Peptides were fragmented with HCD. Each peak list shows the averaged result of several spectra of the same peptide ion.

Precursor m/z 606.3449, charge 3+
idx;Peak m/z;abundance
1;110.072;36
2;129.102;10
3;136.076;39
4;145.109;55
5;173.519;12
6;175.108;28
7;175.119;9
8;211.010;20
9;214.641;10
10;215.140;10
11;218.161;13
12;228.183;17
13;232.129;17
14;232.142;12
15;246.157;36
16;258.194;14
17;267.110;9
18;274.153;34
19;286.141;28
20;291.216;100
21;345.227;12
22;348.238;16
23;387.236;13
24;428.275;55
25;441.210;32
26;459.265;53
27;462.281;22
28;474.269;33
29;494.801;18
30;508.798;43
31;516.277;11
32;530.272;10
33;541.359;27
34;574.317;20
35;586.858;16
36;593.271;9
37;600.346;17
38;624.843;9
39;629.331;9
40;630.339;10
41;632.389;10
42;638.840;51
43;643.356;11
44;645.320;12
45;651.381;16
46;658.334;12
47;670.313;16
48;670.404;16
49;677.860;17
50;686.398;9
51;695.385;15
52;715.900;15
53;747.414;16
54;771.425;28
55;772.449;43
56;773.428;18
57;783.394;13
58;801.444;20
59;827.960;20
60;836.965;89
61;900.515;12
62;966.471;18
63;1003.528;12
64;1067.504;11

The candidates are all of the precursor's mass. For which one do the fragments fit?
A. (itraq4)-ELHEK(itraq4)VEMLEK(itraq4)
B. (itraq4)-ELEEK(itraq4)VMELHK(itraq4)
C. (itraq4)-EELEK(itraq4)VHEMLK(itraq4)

(B)

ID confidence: 0.99
Ions assigned:
imm H	110.07
cleaved tag	145.11
y2²⁺	214.64
a1	246.16
b1	274.15
y1	291.22
b2	387.24
y2	428.28
b5²⁺	459.27
b6²⁺	508.80
b3	516.28
y3	541.36
b7²⁺	574.32
y7²⁺	586.86
p-H2O³⁺	600.35
b8²⁺	638.84
b4	645.32
y8²⁺	651.38
y4	670.40
b9²⁺	695.39
y9²⁺	715.90
y10²⁺	772.45
y5	801.44
y6	900.52